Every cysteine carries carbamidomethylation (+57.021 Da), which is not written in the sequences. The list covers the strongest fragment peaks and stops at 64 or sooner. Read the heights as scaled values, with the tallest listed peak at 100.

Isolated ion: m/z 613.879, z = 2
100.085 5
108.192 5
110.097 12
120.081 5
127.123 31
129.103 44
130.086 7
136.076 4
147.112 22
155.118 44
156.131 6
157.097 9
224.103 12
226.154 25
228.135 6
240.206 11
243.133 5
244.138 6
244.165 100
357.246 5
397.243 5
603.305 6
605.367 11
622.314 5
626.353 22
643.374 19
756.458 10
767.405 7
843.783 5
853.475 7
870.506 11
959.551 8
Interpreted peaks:
147.112,y(1) +K
244.165,y(2) +P
357.246,y(3) +L
959.551,y(8)
155.118,b(1) +[Delta:H(2)C(2)]-K
397.243,b(3) +IE
643.374,b(5) +FV
756.458,b(6) +L
870.506,b(7) +N
129.103,y(1)-H2O
130.086,y(1)-NH3
226.154,y(2)-H2O
626.353,b(5)-NH3
853.475,b(7)-NH3
127.123,a(1)
240.206,a(2)
605.367,prec-NH3(2+)
228.135,internal-LN
243.133,internal-IE
120.081,imm(F)
Call: [Delta:H(2)C(2)]-KIEFVLNLPK [very likely]
Theoretical neutral mass: 1225.7434 Da
Matched intensity: 83%

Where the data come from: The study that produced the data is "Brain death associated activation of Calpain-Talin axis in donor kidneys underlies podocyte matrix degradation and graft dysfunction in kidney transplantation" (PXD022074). Derived from Homo sapiens. The sample: run type: fraction series; material: kidney cortex biopsy, pooled; fraction: gel slice 12. Proteolysis: trypsin. The instrument was Q Exactive HF.